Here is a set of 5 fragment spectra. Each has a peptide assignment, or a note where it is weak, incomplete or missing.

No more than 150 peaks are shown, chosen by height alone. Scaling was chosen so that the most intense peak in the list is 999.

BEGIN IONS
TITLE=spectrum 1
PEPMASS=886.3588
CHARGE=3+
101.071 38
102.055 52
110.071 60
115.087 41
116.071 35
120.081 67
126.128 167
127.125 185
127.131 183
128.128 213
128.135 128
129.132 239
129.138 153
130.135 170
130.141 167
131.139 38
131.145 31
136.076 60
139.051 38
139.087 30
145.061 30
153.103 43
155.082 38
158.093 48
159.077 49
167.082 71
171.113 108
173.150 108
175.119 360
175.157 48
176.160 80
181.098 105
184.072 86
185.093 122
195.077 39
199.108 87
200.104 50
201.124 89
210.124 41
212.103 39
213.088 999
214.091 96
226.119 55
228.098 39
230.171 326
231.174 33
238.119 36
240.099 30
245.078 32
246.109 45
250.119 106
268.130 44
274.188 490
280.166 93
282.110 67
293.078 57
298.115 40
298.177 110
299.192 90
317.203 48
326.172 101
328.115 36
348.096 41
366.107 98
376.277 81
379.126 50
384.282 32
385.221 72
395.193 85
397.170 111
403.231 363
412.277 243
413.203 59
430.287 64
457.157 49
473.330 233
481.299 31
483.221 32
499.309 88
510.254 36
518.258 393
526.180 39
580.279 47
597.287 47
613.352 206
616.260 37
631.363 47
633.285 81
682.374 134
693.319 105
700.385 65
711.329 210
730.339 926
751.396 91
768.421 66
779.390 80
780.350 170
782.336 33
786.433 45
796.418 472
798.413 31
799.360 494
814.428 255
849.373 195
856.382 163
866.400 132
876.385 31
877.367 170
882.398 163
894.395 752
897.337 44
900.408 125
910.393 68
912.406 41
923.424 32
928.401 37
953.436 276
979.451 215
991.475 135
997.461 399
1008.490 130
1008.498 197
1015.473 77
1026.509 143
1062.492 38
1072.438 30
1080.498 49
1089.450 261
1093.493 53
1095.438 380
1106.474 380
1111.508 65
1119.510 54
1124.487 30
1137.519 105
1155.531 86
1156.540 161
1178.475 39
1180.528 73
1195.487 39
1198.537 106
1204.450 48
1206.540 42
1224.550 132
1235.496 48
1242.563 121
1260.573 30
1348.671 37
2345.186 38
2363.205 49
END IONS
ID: (+229.16)-SLS(+79.97)NS(+79.97)NPDISGTPTS(+79.97)PDDEVR (prob. 0.65); (+229.16)-SLS(+79.97)NSNPDIS(+79.97)GTPTS(+79.97)PDDEVR (prob. 0.20); (+229.16)-S(+79.97)LSNS(+79.97)NPDISGTPTS(+79.97)PDDEVR (prob. 0.05)
Localization is not certain.
Protein match: Dedicator of cytokinesis protein 7 (DOCK7, Q96N67)
Peak assignments, taking the likeliest candidate: 213.09 (int PD), 730.34 (y6), 894.40 (b6-H3PO4), 799.36 (y7-H3PO4), 274.19 (y2), 997.46 (y9-H3PO4), 518.26 (y4), 1095.44 (y9), 1106.47 (b8-H3PO4), 403.23 (y3), 175.12 (y1), 230.17 (cleaved tag), 412.28 (b2-H2O), 129.13 (reporter ion), 128.13 (reporter ion), 711.33 (b4), 613.35 (b4-H3PO4), 127.13 (reporter ion), 127.13 (reporter ion), 130.14 (reporter ion), 780.35 (b5-H3PO4), 126.13 (reporter ion), 130.14 (reporter ion), 129.14 (reporter ion), 128.14 (reporter ion), 900.41 (y8-H3PO4), 185.09 (int PD-CO), 1242.56 (y12-H3PO4), 171.11 (int TP-CO), 181.10 (int TP-H2O), 693.32 (b4-H2O), 326.17 (int PDI), 366.11 (int PTS(+79.97)), 214.09 (int PD 13C), 201.12 (int IS), 499.31 (b3-H3PO4), 199.11 (int TP), 1155.53 (y11-H3PO4), 633.29 (y5), 385.22 (y3-H2O), 430.29 (b2), 413.20 (int PDIS), 102.06 (E immonium), 457.16 (int PDDE), 159.08 (int GT), 1204.45 (b8), 317.20 (b1), 158.09 (y1-NH3), 1235.50 (y11-H2O), 597.29 (b3), 246.11 (int SGT), 897.34 (y7), 348.10 (int PTS(+79.97)-H2O), 1178.48 (y10-H2O), 212.10 (int NP), 228.10 (int SGT-H2O), 131.14 (reporter ion), 616.26 (y5-NH3), 328.12 (int PDD), 231.17 (cleaved tag 13C), 245.08 (int DE), 131.15 (reporter ion), 145.06 (int SG)

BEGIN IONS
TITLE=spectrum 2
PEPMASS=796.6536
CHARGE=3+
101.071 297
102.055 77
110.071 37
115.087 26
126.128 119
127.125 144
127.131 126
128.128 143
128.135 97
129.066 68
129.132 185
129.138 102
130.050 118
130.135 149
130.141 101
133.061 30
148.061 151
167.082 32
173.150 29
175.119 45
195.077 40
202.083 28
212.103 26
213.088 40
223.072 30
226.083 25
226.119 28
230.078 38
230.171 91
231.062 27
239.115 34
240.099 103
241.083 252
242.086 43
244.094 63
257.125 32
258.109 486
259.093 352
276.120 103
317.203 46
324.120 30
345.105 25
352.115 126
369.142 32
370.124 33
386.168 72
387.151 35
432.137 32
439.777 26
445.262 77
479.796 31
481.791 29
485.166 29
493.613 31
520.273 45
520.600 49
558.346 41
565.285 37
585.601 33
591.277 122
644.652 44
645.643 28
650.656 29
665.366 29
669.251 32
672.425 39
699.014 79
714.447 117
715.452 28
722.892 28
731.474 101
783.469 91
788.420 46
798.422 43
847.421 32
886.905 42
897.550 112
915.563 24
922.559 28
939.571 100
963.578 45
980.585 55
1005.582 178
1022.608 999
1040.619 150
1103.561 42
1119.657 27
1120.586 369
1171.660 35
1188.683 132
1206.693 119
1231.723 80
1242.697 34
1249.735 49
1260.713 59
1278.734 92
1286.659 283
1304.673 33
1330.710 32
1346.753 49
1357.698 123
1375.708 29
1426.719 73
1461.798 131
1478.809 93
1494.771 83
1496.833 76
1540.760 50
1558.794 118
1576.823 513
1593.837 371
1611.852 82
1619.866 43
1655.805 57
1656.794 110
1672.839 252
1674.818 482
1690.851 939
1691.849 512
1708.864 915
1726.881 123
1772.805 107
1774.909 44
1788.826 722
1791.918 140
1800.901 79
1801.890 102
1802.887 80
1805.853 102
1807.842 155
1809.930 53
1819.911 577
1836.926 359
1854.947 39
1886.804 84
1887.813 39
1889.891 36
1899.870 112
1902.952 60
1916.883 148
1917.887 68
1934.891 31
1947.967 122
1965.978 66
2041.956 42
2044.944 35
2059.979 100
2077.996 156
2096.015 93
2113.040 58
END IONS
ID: (+229.16)-SQIRS(+79.97)RTPS(+79.97)AS(+79.97)NDDQQE (prob. 0.25); (+229.16)-SQIRS(+79.97)RT(+79.97)PS(+79.97)ASNDDQQE (prob. 0.25); (+229.16)-SQIRS(+79.97)RT(+79.97)PSAS(+79.97)NDDQQE (prob. 0.20); (+229.16)-SQIRSRT(+79.97)PS(+79.97)AS(+79.97)NDDQQE (prob. 0.20)
Localization is not certain.
Protein match: Small glutamine-rich tetratricopeptide repeat-containing protein alpha (SGTA, O43765)
Peak assignments, taking the likeliest candidate: 258.11 (y2-H2O), 1120.59 (b7-H2O), 259.09 (y2-NH3), 101.07 (Q immonium), 129.13 (reporter ion), 148.06 (y1), 1040.62 (b7-H3PO4), 130.14 (reporter ion), 127.13 (reporter ion), 128.13 (reporter ion), 127.13 (reporter ion), 126.13 (reporter ion), 130.05 (y1-H2O), 714.45 (b4), 276.12 (y2), 129.14 (reporter ion), 130.14 (reporter ion), 939.57 (b6-H3PO4), 128.14 (reporter ion), 230.17 (cleaved tag), 783.47 (b5-H3PO4), 1886.80 (b14-H3PO4), 102.06 (E immonium), 445.26 (b2), 386.17 (y3-H2O), 317.20 (b1), 558.35 (b3), 1887.81 (b14-H3PO4 13C), 387.15 (y3-NH3), 1304.67 (b9-H3PO4), 1375.71 (b10-H3PO4), 715.45 (b4 13C)

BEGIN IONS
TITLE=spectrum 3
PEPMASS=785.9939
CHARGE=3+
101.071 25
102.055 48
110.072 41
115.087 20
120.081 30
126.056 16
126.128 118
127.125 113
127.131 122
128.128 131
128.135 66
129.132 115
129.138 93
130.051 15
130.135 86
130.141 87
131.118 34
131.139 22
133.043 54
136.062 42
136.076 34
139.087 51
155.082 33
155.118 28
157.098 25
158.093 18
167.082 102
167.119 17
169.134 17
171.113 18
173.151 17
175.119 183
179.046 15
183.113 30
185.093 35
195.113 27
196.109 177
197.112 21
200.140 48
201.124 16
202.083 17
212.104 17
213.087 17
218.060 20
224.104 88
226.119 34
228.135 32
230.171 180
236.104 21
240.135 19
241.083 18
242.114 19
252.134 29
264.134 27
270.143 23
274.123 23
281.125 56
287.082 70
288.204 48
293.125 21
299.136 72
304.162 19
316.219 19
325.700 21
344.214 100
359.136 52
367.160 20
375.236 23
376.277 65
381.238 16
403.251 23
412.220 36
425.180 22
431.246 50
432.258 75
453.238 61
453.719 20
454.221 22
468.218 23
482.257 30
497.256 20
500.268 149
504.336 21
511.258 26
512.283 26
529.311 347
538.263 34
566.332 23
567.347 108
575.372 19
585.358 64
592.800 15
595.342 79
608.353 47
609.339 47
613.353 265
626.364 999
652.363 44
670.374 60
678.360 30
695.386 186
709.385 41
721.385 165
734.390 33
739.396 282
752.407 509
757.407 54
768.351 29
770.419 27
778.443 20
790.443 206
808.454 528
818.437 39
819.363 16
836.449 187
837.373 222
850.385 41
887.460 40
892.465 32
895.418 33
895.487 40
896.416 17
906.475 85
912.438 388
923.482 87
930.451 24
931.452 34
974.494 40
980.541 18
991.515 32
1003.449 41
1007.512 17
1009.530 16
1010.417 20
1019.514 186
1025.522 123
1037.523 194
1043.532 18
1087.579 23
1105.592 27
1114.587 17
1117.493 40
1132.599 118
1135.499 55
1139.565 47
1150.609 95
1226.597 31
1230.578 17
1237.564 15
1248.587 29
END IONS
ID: (+229.16)-NSS(+79.97)LGS(+79.97)PSNLC(+57.02)GS(+79.97)PPGSIR (prob. 0.85); (+229.16)-NSS(+79.97)LGSPS(+79.97)NLC(+57.02)GS(+79.97)PPGSIR (prob. 0.10)
Localization is not certain.
Mods: a TMT 6/10/11-plex tag on the N-terminus, phosphorylation on S3, phosphorylation on S6, carbamidomethylation on C11 and phosphorylation on S13
Precursor error: +1.2 ppm
Bonds covered: 11 of 18
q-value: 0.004
Protein match: RING finger protein unkempt homolog (UNK, Q9C0B0)
Peak assignments, taking the likeliest candidate: 626.36 (y6), 752.41 (y8-H3PO4), 912.44 (y9-H3PO4), 529.31 (y5), 613.35 (b4-H3PO4), 837.37 (b6-H3PO4), 695.39 (y7-H3PO4), 175.12 (y1), 230.17 (cleaved tag), 500.27 (b3-H3PO4), 128.13 (reporter ion), 1025.52 (y10-H3PO4), 127.13 (reporter ion), 126.13 (reporter ion), 129.13 (reporter ion), 127.13 (reporter ion), 167.08 (int PS-H2O), 344.21 (b1), 129.14 (reporter ion), 224.10 (int PGS-H2O), 130.14 (reporter ion), 130.14 (reporter ion), 432.26 (y4), 299.14 (int PSN), 128.14 (reporter ion), 670.37 (b5-H3PO4), 281.13 (int PSN-H2O), 1135.50 (b9-H3PO4), 133.04 (C(cam) immonium), 431.25 (b2), 200.14 (int NL-CO), 288.20 (y2), 1139.57 (y11-H3PO4), 608.35 (y6-H2O), 609.34 (y6-NH3), 850.39 (y8), 412.22 (int PSNL), 185.09 (int PS), 155.08 (int PG), 228.14 (int NL), 1226.60 (y12-H3PO4), 183.11 (int SI-H2O), 1248.59 (b10-H3PO4), 768.35 (b5), 252.13 (int PPG), 195.11 (int PP), 512.28 (y5-NH3), 157.10 (int PS-CO), 375.24 (y3), 403.25 (a2), 274.12 (int LC(+57.02)), 131.14 (reporter ion), 218.06 (int C(+57.02)G), 1010.42 (y9), 316.22 (a1), 242.11 (int PGS), 158.09 (y1-NH3), 171.11 (int LG), 202.08 (int SN), 167.12 (int PP-CO), 201.12 (int SI)

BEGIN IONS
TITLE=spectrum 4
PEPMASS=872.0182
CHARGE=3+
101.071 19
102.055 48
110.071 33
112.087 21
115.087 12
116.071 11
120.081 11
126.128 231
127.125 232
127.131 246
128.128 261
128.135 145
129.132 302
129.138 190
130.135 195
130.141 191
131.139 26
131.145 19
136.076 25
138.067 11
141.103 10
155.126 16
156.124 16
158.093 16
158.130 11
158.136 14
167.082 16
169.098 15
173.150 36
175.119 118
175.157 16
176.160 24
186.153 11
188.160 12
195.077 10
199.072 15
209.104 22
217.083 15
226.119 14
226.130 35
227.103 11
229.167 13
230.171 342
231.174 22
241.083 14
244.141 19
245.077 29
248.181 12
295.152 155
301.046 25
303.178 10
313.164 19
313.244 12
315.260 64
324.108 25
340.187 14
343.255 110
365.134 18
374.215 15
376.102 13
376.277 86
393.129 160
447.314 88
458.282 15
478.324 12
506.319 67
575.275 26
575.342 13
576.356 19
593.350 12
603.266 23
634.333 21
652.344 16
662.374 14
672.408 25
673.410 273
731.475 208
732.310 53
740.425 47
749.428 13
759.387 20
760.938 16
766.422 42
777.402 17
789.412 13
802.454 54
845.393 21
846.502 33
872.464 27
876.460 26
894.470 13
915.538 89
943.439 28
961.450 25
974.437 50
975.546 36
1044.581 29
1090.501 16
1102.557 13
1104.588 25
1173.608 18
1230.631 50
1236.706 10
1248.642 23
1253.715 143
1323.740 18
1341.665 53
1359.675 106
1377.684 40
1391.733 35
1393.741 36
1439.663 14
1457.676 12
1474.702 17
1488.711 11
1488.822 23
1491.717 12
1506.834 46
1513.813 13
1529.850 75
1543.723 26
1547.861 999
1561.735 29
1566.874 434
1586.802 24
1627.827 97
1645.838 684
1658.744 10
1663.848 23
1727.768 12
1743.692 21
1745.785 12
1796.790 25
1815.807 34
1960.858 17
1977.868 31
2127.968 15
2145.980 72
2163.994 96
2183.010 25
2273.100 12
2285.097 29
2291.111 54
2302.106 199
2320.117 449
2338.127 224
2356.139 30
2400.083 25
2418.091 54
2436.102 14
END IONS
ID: (+229.16)-IYS(+79.97)S(+79.97)DS(+79.97)DEGSEEDK(+229.16)AQR (prob. 0.45); (+229.16)-IYSS(+79.97)DS(+79.97)DEGS(+79.97)EEDK(+229.16)AQR (prob. 0.15); (+229.16)-IYS(+79.97)SDS(+79.97)DEGS(+79.97)EEDK(+229.16)AQR (prob. 0.15); (+229.16)-IYS(+79.97)S(+79.97)DSDEGS(+79.97)EEDK(+229.16)AQR (prob. 0.05)
Localization is not certain.
Peak assignments, taking the likeliest candidate: 230.17 (cleaved tag), 129.13 (reporter ion), 128.13 (reporter ion), 127.13 (reporter ion), 127.13 (reporter ion), 126.13 (reporter ion), 731.48 (y4), 130.14 (reporter ion), 130.14 (reporter ion), 129.14 (reporter ion), 128.14 (reporter ion), 175.12 (y1), 343.26 (b1), 1359.68 (y10-H2O), 506.32 (b2), 315.26 (a1), 1230.63 (y9-H2O), 102.06 (E immonium), 1377.68 (y10), 975.55 (y6), 846.50 (y5), 1561.74 (y12-H3PO4), 131.14 (reporter ion), 136.08 (Y immonium), 1104.59 (y7), 1248.64 (y9), 231.17 (cleaved tag 13C), 112.09 (R-NH3 immonium), 131.15 (reporter ion), 101.07 (Q immonium), 1173.61 (y8-H2O), 1474.70 (y11-H2O), 158.09 (y1-NH3), 374.22 (y3), 575.34 (b3-H3PO4), 478.32 (a2), 303.18 (y2)

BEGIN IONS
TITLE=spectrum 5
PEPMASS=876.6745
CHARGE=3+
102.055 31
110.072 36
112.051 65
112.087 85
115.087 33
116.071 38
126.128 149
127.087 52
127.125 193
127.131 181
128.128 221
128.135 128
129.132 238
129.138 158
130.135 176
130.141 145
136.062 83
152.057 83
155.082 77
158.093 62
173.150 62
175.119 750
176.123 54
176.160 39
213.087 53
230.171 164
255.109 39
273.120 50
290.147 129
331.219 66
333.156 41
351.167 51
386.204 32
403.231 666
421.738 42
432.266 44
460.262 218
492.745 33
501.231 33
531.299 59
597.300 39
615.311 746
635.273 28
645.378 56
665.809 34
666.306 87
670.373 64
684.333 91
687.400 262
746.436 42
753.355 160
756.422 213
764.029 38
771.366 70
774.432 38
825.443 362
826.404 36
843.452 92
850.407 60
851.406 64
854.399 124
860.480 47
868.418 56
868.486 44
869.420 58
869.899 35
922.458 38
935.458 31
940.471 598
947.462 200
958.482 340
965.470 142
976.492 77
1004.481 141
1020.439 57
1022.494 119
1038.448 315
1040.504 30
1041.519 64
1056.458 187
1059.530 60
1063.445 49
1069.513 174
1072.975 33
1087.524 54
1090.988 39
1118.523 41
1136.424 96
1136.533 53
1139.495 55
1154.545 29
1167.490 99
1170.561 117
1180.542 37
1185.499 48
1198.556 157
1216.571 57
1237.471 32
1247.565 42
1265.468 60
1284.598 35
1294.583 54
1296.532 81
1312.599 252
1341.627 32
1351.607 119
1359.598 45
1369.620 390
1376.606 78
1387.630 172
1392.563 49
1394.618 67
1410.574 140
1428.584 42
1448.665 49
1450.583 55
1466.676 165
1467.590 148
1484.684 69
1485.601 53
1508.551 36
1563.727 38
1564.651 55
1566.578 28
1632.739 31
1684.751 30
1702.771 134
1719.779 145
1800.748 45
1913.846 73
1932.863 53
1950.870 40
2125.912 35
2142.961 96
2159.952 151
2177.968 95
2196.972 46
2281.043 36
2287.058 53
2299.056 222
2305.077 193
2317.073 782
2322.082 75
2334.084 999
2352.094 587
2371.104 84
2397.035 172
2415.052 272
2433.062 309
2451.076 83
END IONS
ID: (+229.16)-TEARS(+79.97)S(+79.97)DEENGPPSS(+79.97)PDLDR (prob. 0.95)
Mods: a TMT 6/10/11-plex tag on the N-terminus, phosphorylation on S5, phosphorylation on S6 and phosphorylation on S15
Precursor error: -0.5 ppm
Bonds covered: 13 of 19
Protein match: Proline-rich AKT1 substrate 1 (AKT1S1, Q96B36)
Peak assignments: 175.12 (y1), 615.31 (y5), 403.23 (y3), 1038.45 (b7-H3PO4), 687.40 (b4), 129.13 (reporter ion), 128.13 (reporter ion), 460.26 (b2), 756.42 (b5-H3PO4), 127.13 (reporter ion), 127.13 (reporter ion), 130.14 (reporter ion), 230.17 (cleaved tag), 129.14 (reporter ion), 126.13 (reporter ion), 1467.59 (b11-H3PO4), 130.14 (reporter ion), 965.47 (y9-H3PO4), 1410.57 (b10-H3PO4), 290.15 (y2), 128.14 (reporter ion), 854.40 (b5), 1022.49 (y10-H3PO4), 1167.49 (b8-H3PO4), 1136.42 (b7), 684.33 (y6-H3PO4), 112.09 (R-NH3 immonium), 1296.53 (b9-H3PO4), 771.37 (y7-H3PO4), 1394.62 (y13-H3PO4), 331.22 (b1), 670.37 (b4-NH3), 158.09 (y1-NH3), 1265.47 (b8), 531.30 (b3), 869.42 (y8-H3PO4 13C), 868.42 (y8-H3PO4), 1564.65 (b12-H3PO4), 176.12 (y1 13C), 1136.53 (y11-H3PO4), 273.12 (y2-NH3), 1063.45 (y9), 432.27 (a2), 597.30 (y5-H2O), 1508.55 (b10), 826.40 (a5), 501.23 (y4-NH3), 386.20 (y3-NH3), 1237.47 (a8), 102.06 (E immonium)

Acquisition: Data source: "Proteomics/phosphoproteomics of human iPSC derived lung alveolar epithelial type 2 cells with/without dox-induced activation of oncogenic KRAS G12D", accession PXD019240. Sample source (organism): Homo sapiens. The protein sample was treated with trypsin for digestion. Spectrometer: Q Exactive HF-X. These are deconvoluted peaks, so an ion of higher charge, the precursor included, can appear at its 1+ m/z.